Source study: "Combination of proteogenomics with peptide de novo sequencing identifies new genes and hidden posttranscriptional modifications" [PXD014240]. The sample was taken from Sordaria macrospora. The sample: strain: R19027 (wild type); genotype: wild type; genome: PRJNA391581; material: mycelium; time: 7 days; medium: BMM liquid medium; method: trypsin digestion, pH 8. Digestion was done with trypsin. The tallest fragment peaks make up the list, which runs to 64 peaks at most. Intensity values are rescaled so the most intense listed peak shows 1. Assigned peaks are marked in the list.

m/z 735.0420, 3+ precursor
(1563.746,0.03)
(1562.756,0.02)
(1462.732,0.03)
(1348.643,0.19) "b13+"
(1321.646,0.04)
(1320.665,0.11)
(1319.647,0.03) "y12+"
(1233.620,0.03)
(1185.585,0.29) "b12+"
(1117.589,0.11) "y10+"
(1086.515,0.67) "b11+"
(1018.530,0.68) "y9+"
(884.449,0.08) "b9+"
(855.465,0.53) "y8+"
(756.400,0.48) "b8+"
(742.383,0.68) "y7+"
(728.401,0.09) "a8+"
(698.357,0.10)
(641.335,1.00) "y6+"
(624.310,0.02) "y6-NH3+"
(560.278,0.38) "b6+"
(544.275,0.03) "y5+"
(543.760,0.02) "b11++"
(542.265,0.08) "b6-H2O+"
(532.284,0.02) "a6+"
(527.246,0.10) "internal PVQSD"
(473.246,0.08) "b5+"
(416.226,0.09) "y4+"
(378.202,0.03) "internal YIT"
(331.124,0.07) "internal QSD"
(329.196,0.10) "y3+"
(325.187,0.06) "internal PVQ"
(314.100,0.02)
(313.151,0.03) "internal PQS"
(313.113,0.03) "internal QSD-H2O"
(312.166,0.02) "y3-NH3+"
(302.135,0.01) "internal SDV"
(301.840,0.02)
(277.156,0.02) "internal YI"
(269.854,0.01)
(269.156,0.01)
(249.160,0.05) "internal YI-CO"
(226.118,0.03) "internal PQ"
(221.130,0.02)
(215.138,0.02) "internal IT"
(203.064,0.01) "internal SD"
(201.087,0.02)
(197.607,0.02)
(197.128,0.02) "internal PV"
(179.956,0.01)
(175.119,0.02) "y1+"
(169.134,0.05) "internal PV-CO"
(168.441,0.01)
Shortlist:
1) RSTGASPVQSDVYITPQSPGR: almost certain, 99%
Monoisotopic mass: 2202.1029 Da | Mass error: +0.6 ppm | Matched intensity: 93% | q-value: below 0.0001 | Species: Sordaria macrospora | Neutral mass: 2202.104 Da